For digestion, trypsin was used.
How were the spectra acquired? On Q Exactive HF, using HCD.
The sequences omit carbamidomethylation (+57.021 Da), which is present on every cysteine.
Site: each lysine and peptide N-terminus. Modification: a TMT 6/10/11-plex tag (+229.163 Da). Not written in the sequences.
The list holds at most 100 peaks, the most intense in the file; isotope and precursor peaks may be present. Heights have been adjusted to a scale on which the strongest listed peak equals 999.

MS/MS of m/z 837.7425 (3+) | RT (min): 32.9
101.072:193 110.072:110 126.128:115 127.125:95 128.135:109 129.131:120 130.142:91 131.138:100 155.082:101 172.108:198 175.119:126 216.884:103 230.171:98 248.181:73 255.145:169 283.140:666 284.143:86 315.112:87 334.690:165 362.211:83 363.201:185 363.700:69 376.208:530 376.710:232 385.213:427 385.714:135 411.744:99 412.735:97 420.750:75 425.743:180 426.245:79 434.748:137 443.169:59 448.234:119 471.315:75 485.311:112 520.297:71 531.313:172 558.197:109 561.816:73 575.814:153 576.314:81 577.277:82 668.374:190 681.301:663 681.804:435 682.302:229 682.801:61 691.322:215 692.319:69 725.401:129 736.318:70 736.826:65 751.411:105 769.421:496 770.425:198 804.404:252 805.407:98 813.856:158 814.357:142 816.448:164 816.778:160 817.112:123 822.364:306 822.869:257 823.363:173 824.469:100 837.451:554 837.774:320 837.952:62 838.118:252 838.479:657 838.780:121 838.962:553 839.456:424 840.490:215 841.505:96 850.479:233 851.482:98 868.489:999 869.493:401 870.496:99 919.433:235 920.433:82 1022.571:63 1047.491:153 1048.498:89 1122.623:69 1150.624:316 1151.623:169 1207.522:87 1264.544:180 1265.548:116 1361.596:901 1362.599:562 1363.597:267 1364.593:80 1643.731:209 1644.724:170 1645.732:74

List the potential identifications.
PGFHTVPGQPGCQDINECLR
How sure: 99%

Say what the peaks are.
  868.49 b6
  1361.60 y11
  283.14 internal PGQ
  681.30 y11++
  1362.60 y11 13C
  376.21 b5-H2O++
  769.42 b5
  681.80 y11++ 13C
  385.21 b5++
  869.49 b6 13C
  1150.62 b9
  822.36 y14++
  1363.60 y11 13C2
  822.87 y14++ 13C
  804.40 y6
  919.43 y7
  850.48 b6-H2O
  376.71 b5-H2O++ 13C
  682.30 y11++ 13C2
  691.32 y5
  840.49 a6
  1643.73 y14
  770.43 b5 13C
  101.07 immonium Q
  668.37 b4
  1264.54 y10
  425.74 b6-H2O++
  531.31 b3
  1644.72 y14 13C
  1151.62 b9 13C
  334.69 b4++
  813.86 y14-NH3++
  575.81 b9++
  1047.49 y8
  814.36 y14-NH3++ 13C
  434.75 b6++
  385.71 b5++ 13C
  175.12 y1
  129.13 reporter
  448.23 y3
  1265.55 y10 13C
  126.13 reporter
  110.07 immonium H
  558.20 internal PGCQD
  128.14 reporter
  751.41 b5-H2O
  155.08 internal PG
  131.14 reporter
  870.50 b6 13C2
  230.17 tag ion
  805.41 y6 13C
  851.48 b6-H2O 13C
  127.13 reporter
  130.14 reporter
  1048.50 y8 13C
  1207.52 y9
  315.11 internal PGC
  284.14 internal PGQ 13C
  577.28 y4
  920.43 y7 13C
  576.31 b9++ 13C
  1364.59 y11 13C3
  426.25 b6-H2O++ 13C
  1645.73 y14 13C2
  1122.62 a9
  692.32 y5 13C
  1022.57 b8
  682.80 y11++ 13C3
  443.17 internal QPGC

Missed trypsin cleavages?
None.

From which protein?
Prolow-density lipoprotein receptor-related protein 1 (Lrp1, G3V928), residues 3812 to 3831.

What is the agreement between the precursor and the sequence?
The theoretical m/z is 837.7405, which gives an error of +2.4 ppm.